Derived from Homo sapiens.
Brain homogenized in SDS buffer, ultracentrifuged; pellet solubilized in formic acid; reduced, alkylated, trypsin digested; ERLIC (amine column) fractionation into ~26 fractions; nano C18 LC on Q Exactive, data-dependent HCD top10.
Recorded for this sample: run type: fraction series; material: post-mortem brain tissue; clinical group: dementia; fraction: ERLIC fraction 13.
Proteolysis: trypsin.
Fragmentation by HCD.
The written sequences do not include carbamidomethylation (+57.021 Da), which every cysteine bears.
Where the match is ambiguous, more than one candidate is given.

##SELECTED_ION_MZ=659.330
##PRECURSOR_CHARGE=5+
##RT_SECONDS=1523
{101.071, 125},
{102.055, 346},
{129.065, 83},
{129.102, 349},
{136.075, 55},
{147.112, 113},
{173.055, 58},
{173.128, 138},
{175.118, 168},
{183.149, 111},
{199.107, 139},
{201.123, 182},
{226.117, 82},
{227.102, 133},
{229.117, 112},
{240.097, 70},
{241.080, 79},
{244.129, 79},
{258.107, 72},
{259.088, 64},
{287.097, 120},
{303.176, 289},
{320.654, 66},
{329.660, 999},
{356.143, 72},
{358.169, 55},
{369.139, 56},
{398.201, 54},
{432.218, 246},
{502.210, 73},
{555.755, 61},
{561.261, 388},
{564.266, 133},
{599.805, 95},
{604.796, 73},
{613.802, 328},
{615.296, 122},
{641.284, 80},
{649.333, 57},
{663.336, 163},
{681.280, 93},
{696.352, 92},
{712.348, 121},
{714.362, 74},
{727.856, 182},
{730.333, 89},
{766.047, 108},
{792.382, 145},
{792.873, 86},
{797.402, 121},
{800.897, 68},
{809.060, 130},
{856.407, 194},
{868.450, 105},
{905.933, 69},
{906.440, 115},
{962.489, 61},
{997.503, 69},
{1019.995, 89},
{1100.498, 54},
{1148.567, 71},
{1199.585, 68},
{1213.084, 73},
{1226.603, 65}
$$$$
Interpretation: DGGDKKEPTQAVVEEQVLDKEEPLPEEQR (99%)
Formula: C139H226N38O54 | Protein: Band 4.1-like protein 2 (EPB41L2, O43491) | Protein positions: 95-123 | Protein's organism: Homo sapiens
Fragment annotation: 101.071 imm(Q) | 102.055 imm(E) | 173.055 b2 | 175.118 y1 | 199.107 int PT | 201.123 int VE-CO | 227.102 int EP | 229.117 int VE | 240.097 int EQ-H2O | 244.129 int DK | 258.107 int EQ | 303.176 y2 | 320.654 y5-H2O 2+ | 329.660 y5 2+ | 356.143 int EEP | 358.169 int GGDK | 398.201 int PTQA | 432.218 y3 | 502.210 int DKEE | 555.755 b11-NH3 2+ | 561.261 y4 | 564.266 b11 2+ | 604.796 b12-H2O 2+ | 613.802 b12 2+ | 641.284 y5-NH3 | 663.336 b13 2+ | 727.856 b14 2+ | 730.333 b7 | 766.047 b21 3+ | 792.382 b15 2+ | 809.060 b22 3+ | 856.407 b16 2+ | 868.450 y7 | 905.933 b17 2+ | 906.440 b17 2+ 13C | 962.489 b18 2+ | 1019.995 b19 2+ | 1148.567 b21 2+ | 1213.084 b22 2+ | 1226.603 b12